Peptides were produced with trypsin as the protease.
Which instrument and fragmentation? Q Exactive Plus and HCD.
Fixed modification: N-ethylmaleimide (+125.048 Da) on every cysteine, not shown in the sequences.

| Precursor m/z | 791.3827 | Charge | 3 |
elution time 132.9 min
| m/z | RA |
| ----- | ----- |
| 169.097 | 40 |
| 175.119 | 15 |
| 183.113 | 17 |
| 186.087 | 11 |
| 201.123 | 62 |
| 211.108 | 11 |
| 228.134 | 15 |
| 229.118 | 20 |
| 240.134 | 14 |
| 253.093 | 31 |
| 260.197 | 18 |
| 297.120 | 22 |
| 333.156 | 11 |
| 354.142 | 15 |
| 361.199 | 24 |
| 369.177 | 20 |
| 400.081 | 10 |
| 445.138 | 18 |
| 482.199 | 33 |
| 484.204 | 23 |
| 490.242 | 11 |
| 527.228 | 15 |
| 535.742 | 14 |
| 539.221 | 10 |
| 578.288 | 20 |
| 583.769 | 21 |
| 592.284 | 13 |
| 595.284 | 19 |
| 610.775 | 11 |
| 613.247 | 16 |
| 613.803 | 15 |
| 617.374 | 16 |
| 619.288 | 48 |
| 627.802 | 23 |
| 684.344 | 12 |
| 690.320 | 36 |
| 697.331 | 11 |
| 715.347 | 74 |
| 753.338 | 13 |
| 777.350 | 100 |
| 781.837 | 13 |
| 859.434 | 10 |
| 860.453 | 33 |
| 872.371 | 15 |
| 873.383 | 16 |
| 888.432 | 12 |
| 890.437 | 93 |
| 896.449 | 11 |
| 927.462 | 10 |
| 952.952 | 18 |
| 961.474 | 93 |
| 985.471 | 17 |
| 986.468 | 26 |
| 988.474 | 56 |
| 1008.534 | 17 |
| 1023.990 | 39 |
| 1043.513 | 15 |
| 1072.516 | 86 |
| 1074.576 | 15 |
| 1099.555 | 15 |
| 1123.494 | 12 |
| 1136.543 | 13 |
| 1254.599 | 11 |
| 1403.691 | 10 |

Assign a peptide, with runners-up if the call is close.
EVPAAEDEKTNNLALSAEEWR
Match confidence: 0.99

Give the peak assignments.
169.097 internal-PA
175.119 y1
201.123 a2
211.108 b2-18
228.134 internal-NL
229.118 b2
240.134 internal-PAA
361.199 y2
369.177 internal-PAAE
484.204 internal-PAAED
490.242 y3
583.769 b11-18(2+)
613.247 internal-PAAEDE
619.288 y4
690.320 y5
697.331 b13-18(2+)
715.347 y19(3+)
777.350 y6
888.432 y15(2+)
890.437 y7
952.952 y16(2+)
961.474 y8
988.474 y17(2+)
1023.990 y18(2+)
1072.516 y19(2+)
1403.691 y12